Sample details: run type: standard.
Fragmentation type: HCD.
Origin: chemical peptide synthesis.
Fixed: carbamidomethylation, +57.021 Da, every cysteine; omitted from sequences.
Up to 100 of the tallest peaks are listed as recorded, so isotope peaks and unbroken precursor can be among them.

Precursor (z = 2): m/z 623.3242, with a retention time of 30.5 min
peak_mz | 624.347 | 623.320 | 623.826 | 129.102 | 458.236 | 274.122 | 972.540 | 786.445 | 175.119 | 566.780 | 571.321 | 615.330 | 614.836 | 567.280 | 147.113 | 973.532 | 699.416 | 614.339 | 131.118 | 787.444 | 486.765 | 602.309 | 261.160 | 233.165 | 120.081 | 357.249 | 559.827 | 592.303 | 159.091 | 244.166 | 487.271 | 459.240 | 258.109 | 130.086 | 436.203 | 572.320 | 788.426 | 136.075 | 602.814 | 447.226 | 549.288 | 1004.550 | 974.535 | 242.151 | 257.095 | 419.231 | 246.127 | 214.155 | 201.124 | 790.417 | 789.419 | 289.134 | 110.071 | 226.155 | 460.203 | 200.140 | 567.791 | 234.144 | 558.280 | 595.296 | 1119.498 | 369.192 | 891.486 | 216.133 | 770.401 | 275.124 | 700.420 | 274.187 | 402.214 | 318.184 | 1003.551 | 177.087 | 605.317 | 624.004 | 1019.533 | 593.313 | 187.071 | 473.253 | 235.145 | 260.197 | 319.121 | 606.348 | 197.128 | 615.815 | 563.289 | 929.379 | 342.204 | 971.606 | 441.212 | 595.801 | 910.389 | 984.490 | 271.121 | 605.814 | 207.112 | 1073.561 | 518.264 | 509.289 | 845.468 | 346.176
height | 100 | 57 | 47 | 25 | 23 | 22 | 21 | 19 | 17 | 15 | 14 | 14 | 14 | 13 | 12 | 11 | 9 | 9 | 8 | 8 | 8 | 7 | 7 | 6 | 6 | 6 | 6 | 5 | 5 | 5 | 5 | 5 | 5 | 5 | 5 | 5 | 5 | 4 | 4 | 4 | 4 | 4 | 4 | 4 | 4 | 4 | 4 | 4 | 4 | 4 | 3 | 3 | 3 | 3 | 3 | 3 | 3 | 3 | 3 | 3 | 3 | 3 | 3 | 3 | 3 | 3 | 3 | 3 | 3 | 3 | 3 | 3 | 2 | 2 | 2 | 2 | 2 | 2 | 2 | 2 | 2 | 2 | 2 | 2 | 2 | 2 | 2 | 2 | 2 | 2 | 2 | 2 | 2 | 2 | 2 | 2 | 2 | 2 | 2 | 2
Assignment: LCWSKLPADR
Estimated confidence: 0.99
Also possible: n/a
Mods: only the fixed ones
Molecular formula: C55H88N16O15S
Monoisotopic mass: 1244.6336 Da
Intensity explained: 30%
Cleavages seen: 7 of 9
Precursor neutral mass: 1244.634 Da
Order not fixed by the main ion series: P7-D9
Peaks accounted for: y1 at 175.119, y4 at 458.236, y5 at 571.321, y6 at 699.416, y7 at 786.445, y8 at 972.540, y8^2 at 486.765, y9^2 at 566.780, b2 at 274.122, b3 at 460.203, b6 at 788.426, y4-NH3 at 441.212, y9-NH3^2 at 558.280, b6-H2O at 770.401, a2 at 246.127, int. WSK at 402.214, W immonium at 159.091, b2 iso1 at 275.124, y4 iso1 at 459.240, y8^2 iso1 at 487.271, y9^2 iso1 at 567.280, y5 iso1 at 572.320, y6 iso1 at 700.420, y7 iso1 at 787.444